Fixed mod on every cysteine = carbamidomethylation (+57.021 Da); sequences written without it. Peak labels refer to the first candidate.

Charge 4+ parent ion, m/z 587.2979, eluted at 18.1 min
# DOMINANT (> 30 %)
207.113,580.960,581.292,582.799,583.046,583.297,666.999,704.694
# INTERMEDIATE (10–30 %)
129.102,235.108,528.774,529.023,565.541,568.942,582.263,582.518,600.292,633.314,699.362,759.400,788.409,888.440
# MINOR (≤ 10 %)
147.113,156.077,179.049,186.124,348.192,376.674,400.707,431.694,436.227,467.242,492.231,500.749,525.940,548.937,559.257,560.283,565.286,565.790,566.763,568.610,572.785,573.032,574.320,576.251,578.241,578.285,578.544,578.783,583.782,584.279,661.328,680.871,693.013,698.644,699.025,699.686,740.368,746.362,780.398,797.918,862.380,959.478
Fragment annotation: y(1) 147.113, y(6)²⁺ 376.674, y(10)²⁺ 584.279, y(15)³⁺ 600.292, y(16)³⁺ 633.314, y(17)³⁺ 666.999, y(18)³⁺ 704.694, y(18)⁴⁺ 528.774, y(19)⁴⁺ 565.541, b(2) 235.108, b(3) 348.192, b(14)²⁺ 797.918, y(1)-H2O 129.102, a(2) 207.113, precursor-H2O⁴⁺ 582.799, precursor-NH3⁴⁺ 583.046, y(18)⁴⁺ 13C 529.023, y(19)⁴⁺ 13C 565.790, precursor-NH3⁴⁺ 13C 583.297
Candidates, best first: {"SFLTVHQKTHTGEKPYACNK": "90%"}
Mods: only the fixed ones
Precursor mass error: +1.6 ppm
Intensity explained: 54%
Cleavages seen: 8 of 19
Measured neutral mass: 2345.162 Da
Order taken from the database: H6-H10, T11-K14, P15-N19

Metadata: Sample details: run type: standard. The spectra were recorded with HCD fragmentation. The peptides are synthetic standards.